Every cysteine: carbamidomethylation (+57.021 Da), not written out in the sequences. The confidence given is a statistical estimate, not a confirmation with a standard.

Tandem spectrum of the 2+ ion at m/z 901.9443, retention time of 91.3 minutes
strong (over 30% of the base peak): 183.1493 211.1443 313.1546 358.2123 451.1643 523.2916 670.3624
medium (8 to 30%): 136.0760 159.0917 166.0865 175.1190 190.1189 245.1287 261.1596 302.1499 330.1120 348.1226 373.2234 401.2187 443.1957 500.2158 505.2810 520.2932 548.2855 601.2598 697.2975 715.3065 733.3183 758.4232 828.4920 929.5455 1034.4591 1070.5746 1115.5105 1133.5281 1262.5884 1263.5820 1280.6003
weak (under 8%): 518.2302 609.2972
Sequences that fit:
  EAM[+15.9949]LGTNPFGVFPIFF (prob. 0.99)
Elemental formula: C88H123N17O22S
Precursor mass error: -0.5 ppm
Cleavages seen: 8 of 15
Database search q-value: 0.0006
Residues the ladder does not order: E1-M3, L4-G5, T6-N7, P8-G10, P13-I14
Peak assignments:
313.1546,y2
211.1443,int PI
183.1493,int PI-CO
358.2123,int FPI
523.2916,y4
670.3624,y5
1133.5281,b11
330.1120,b3-H2O
245.1287,int PF
1280.6003,b12
1034.4591,b10
166.0865,y1
348.1226,b3
401.2187,int PFGV
715.3065,b7-H2O
548.2855,int PFGVF
505.2810,y4-H2O
1115.5105,b11-H2O
733.3183,b7
302.1499,int PFG
500.2158,b5-H2O
261.1596,int IF
1263.5820,b12-NH3
1070.5746,y9
443.1957,b4-H2O
1262.5884,b12-H2O
601.2598,b6-H2O
518.2302,b5

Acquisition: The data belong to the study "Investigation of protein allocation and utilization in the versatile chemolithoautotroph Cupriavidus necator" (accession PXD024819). The sample was taken from Cupriavidus necator H16. Sample conditions: strain: H16 (DSM 428); genome: GCA_000009285.2; material: whole cells; setting: chemostat steady state; medium: minimal medium, ammonium limitation (fructose carbon source); dilution rate: 0.20 per hour. The enzyme used for digestion was trypsin. Instrument used: Q Exactive HF. Fragmentation used: HCD.